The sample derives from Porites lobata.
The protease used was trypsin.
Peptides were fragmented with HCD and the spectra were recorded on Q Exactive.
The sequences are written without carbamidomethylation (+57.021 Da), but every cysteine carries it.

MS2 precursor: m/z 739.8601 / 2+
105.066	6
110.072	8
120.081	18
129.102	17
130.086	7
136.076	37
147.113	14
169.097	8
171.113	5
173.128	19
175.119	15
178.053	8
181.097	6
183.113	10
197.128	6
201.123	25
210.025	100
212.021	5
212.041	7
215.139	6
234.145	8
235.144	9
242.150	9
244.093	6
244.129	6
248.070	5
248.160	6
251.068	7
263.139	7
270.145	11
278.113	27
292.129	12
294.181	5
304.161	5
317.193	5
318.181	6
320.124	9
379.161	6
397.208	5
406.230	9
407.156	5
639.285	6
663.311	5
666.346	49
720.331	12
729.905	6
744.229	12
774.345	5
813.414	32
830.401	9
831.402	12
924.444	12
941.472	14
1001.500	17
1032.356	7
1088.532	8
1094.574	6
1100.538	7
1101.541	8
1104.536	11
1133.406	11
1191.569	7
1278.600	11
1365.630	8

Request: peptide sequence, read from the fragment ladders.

Given a precursor m/z of 739.8601 and a charge of 2+, the neutral mass equals 1477.706 Da.

y-ion series, C-terminus onward, starting at 19.018 (water plus a proton):
y1 147.113: +128.095 = K
y2 248.160: +101.047 = T
y4 406.230: +158.070 = maybe A + S, or G + T; order not shown
y6 666.346: +260.116 = maybe L/I + M(+15.99), or P + Y; order not shown
y7 813.414: +147.068 = F
y8 941.472: +128.058 = Q
y9 1104.536: +163.064 = Y
y10 1191.569: +87.033 = S
y11 1278.600: +87.031 = S
y12 1365.630: +87.030 = S
How far from the last y ion to MH+? 113.08 = L/I

These singly charged ions give only part of the sequence: LSSSYQF<260.116><158.070>TK. Read L as L or I.

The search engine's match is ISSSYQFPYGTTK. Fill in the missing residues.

260.116 = PY (calculated 260.116)
158.070 = GT (calculated 158.069)
The whole peptide comes to 1477.709 Da, against 1477.706 measured.

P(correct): 99%
Peak annotations:
immonium F: 120.081
y1-H2O: 129.102
y1-NH3: 130.086
immonium Y: 136.076
y1: 147.113
a2: 173.128
b2-H2O: 183.113
b2: 201.123
y2: 248.160
b3-H2O: 270.145
int(SYQ): 379.161
y4: 406.230
y6: 666.346
y7: 813.414
y8-NH3: 924.444
y8: 941.472
y9: 1104.536
y10: 1191.569
y11: 1278.600
y12: 1365.630